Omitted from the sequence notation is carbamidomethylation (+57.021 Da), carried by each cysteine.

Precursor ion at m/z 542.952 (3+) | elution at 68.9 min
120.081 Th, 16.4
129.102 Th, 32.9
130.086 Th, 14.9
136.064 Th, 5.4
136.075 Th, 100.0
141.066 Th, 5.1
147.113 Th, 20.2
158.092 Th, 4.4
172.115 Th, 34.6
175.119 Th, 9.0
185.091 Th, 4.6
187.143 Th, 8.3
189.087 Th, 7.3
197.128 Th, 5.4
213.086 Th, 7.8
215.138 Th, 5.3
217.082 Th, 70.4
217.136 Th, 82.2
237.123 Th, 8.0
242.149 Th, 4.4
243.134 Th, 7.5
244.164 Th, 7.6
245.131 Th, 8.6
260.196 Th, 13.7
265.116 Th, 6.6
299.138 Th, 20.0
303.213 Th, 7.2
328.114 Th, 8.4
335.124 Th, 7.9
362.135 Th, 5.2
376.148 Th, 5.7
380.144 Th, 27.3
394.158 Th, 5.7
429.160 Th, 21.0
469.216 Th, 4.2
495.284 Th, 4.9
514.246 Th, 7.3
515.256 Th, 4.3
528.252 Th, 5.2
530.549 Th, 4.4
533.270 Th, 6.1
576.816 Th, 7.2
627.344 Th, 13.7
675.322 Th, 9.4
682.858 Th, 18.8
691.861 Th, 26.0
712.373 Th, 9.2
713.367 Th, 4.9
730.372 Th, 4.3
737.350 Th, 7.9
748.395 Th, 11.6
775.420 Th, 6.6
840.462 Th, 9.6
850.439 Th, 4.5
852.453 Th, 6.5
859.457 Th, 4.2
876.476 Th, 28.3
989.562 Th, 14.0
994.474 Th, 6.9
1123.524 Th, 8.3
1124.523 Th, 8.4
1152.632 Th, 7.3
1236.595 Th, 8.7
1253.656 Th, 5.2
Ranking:
1) MIETYITTREELK, near certain, 99%
Modifications: none; Elemental formula: C71H119N17O24S; Explained intensity: 54%; Organism: Bacillus atrophaeus
Explained peaks: y(1)-18 at 129.102, y(1)-17 at 130.086, immonium Y at 136.075, y(1) at 147.113, internal IT-28 at 187.143, internal IT-18 at 197.128, internal IT at 215.138, a(2) at 217.136, internal TY-28 at 237.123, internal IE at 243.134, b(2) at 245.131, y(2) at 260.196, internal TY at 265.116, internal ETY-18 at 376.148, internal ETY at 394.158, y(8)^2+ at 495.284, y(9)^2+ at 576.816, y(10)^2+ at 627.344, b(11)-18^2+ at 675.322, y(11)-18^2+ at 682.858, y(11)^2+ at 691.861, y(12)^2+ at 748.395, y(7)-17 at 859.457, y(7) at 876.476, y(8) at 989.562, y(9) at 1152.632

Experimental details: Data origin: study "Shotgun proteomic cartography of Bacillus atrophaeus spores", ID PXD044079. Material from Bacillus atrophaeus ATCC 9372 was analysed. Sample conditions: strain: ATCC 9372; material: spores; extract: SDS-PAGE single band, trypsin digest. Proteins were digested with trypsin. Spectra were acquired on Q Exactive HF.